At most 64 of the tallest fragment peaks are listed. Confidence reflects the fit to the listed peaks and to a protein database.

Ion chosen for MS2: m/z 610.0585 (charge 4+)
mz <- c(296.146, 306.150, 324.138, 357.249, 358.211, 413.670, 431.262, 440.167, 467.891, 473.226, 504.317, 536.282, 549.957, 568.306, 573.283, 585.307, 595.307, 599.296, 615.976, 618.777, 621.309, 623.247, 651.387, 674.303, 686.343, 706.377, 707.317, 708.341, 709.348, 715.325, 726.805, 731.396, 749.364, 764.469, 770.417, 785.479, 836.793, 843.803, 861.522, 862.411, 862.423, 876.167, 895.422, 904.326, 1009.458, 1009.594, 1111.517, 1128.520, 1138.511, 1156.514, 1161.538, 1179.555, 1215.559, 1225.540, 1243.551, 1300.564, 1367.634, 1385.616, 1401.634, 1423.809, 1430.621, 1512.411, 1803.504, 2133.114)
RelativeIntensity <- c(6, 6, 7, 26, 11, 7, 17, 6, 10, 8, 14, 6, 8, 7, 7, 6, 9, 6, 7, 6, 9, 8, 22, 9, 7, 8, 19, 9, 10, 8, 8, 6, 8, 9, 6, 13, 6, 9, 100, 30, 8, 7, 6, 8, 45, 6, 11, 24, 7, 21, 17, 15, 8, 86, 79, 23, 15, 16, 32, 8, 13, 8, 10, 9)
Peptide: RPETHSPGM[Oxidation]FSWFPIFFPIK
Reliability: moderate
Competing matches: RPETHSP[Oxidation]GMFSWFPIFFPIK (very low)
Positional isomers that this scan does not fully resolve.
From protein: Protein arginine N-methyltransferase 5 (Prmt5, Q8CIG8)
Location: 568-587
Precursor neutral mass: 2436.205 Da
Ions assigned (first sequence): {"y(3)": 357.25, "internal FPI": 358.21, "y(7)(2+)": 431.26, "y(4)": 504.32, "b(5)": 621.31, "y(5)": 651.39, "y(11)-NH3(2+)": 706.38, "b(6)": 708.34, "b(12)(2+)": 715.33, "y(6)": 764.47, "y(7)": 861.52, "b(8)": 862.41, "b(9)": 1009.46, "a(10)": 1128.52, "b(10)-H2O": 1138.51, "b(10)": 1156.51, "b(11)-CH4SO": 1179.56, "a(11)": 1215.56, "b(11)-H2O": 1225.54, "b(11)": 1243.55}

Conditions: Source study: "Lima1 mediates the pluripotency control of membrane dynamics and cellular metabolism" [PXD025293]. Derived from Mus musculus. Experimental condition: treatment: proximity-dependent biotinylation of Lima1 interactors; extract: anti-biotin antibody enrichment of biotinylated peptides. enzyme=trypsin. Data acquired on timsTOF Pro. Fragment m/z values are singly charged equivalents where a charge could be assigned, and as recorded otherwise.